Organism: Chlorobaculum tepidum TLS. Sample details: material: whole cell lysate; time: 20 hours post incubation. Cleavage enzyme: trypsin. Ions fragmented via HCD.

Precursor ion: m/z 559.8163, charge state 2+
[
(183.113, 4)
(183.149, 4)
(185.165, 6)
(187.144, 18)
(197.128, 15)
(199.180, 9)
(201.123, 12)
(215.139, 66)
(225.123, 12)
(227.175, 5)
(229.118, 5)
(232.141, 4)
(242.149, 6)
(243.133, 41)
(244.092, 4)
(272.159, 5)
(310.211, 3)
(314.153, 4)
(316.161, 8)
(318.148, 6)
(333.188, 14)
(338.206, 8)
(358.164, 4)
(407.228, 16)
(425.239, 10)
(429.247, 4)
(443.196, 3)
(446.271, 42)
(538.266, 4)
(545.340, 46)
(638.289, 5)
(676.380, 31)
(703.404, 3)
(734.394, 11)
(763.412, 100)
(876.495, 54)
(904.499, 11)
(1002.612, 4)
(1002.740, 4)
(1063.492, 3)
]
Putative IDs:
* ELLSMVITGR: 99%
Modified residues: none
Formula: C48H87N13O15S
Calculated monoisotopic mass: 1117.6165 Da
Precursor mass error: +1.4 ppm
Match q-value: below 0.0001
Source protein: Phenylalanine--tRNA ligase beta subunit (pheT, Q8KEF9)
Position in protein: 599-608
Taxon: Chlorobaculum tepidum
Assigned peaks: 763.412: y7, 215.139: a2, 876.495: y8, 545.340: y5, 446.271: y4, 243.133: b2, 676.380: y6, 333.188: y3, 201.123: int. LS, 225.123: b2-H2O, 425.239: b4-H2O, 199.180: int. LL-CO, 338.206: b3-H2O, 316.161: y3-NH3, 318.148: int. SMV, 227.175: int. LL, 272.159: int. ITG, 183.113: int. LS-H2O, 232.141: y2, 429.247: y4-NH3